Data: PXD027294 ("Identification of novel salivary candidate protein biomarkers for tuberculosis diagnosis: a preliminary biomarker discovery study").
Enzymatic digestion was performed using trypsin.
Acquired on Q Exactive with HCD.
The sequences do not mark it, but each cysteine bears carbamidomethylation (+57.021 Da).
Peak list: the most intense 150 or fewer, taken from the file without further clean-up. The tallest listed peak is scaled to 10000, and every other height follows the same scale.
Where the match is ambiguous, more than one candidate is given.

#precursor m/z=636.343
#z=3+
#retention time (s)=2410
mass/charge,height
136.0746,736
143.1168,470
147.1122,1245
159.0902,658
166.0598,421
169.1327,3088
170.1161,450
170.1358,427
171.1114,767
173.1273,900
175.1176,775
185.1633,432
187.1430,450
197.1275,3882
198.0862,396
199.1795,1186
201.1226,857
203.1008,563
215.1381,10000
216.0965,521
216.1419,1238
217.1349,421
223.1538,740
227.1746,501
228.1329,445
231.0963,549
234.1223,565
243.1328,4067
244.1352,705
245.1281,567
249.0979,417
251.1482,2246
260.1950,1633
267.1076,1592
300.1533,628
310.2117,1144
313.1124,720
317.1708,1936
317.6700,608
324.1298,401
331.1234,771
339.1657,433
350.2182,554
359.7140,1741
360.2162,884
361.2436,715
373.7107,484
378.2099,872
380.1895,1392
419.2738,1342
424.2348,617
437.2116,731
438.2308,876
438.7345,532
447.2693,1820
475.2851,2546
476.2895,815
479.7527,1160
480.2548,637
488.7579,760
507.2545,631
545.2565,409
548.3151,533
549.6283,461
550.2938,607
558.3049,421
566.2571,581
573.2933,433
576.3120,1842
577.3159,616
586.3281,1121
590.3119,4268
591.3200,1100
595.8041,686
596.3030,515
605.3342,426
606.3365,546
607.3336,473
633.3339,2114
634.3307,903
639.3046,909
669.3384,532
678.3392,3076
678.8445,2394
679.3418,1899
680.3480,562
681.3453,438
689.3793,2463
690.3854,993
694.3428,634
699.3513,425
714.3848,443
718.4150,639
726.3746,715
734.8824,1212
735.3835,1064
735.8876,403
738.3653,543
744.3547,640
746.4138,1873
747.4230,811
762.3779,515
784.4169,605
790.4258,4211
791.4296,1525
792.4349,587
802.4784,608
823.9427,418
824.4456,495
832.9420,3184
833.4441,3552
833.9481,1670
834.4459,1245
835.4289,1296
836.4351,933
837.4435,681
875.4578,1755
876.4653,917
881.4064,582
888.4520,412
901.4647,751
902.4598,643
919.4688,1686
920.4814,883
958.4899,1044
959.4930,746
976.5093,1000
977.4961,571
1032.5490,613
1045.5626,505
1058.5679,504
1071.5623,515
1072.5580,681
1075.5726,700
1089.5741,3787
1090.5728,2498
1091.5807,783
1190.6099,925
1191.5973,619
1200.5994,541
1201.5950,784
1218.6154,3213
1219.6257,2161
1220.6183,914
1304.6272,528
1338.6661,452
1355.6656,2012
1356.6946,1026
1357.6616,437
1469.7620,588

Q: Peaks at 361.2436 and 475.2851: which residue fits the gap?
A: The observed gap, 114.0415, agrees with the residue mass of asparagine (N), 114.0429.

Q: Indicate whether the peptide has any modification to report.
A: No, none to report.

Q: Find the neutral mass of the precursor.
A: That works out to 1906.007 Da: (m/z − 1.00728) × 3.

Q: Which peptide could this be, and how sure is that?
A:
#1 LEPVLHEGLETVDNTLK, 99%

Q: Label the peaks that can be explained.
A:
- a2, 215.1381
- y5, 590.3119
- y7, 790.4258
- b2, 243.1328
- internal-PV, 197.1275
- y10, 1089.5741
- y15(2+)+i, 833.4441
- y15(2+), 832.9420
- internal-PV-28, 169.1327
- y12(2+), 678.3392
- y4, 475.2851
- y10+i, 1090.5728
- y6, 689.3793
- y12(2+)+i, 678.8445
- internal-LH, 251.1482
- internal-PVLHEG, 633.3339
- y12, 1355.6656
- y12(2+)+2i, 679.3418
- internal-PVLHE, 576.3120
- internal-PVLH, 447.2693
- b8, 875.4578
- y8, 919.4688
- y15(2+)+2i, 833.9481
- y2, 260.1950
- internal-HE, 267.1076
- y7+i, 791.4296
- internal-LHE, 380.1895
- y1, 147.1122
- y15(2+)+3i, 834.4459
- a2+i, 216.1419
- y13(2+), 734.8824
- internal-PVL, 310.2117
- y5+i, 591.3200
- y13(2+)+i, 735.3835
- y6+i, 690.3854
- b8+i, 876.4653
- internal-TV-28, 173.1273
- b8(2+), 438.2308
- internal-TV, 201.1226
- y4+i, 476.2895
- y11-17, 1201.5950
- y10+2i, 1091.5807
- internal-DNT, 331.1234
- internal-GL, 171.1114
- y8-18, 901.4647
- internal-LH-28, 223.1538
- internal-LHEG, 437.2116
- internal-DNT-18, 313.1124
- y3, 361.2436
- y13-17(2+), 726.3746
- b2+i, 244.1352
- y10-18+i, 1072.5580
- y8-18+i, 902.4598
- internal-EGL, 300.1533
- internal-PVLHE+i, 577.3159
- y9, 1032.5490
- b10-18(2+), 550.2938
- y14(2+), 784.4169
- y7+2i, 792.4349
- internal-ET-28, 203.1008
- internal-VLH, 350.2182
- internal-ET, 231.0963
- y11-18, 1200.5994
- b8(2+)+i, 438.7345
- y12-18(2+), 669.3384
- internal-NT, 216.0965
- y10-18, 1071.5623
- y15-18(2+)+i, 824.4456
- internal-GL-28, 143.1168
- internal-PV-28+i, 170.1358
- y15-18(2+), 823.9427
- internal-HE-18, 249.0979
- y16-18(2+), 888.4520
- y13(2+)+2i, 735.8876
- internal-HEG, 324.1298
- internal-NT-18, 198.0862

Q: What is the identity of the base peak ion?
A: The m/z 215.1381 peak is a2, meaning the first 2 residues (LE), charge 1+, minus CO.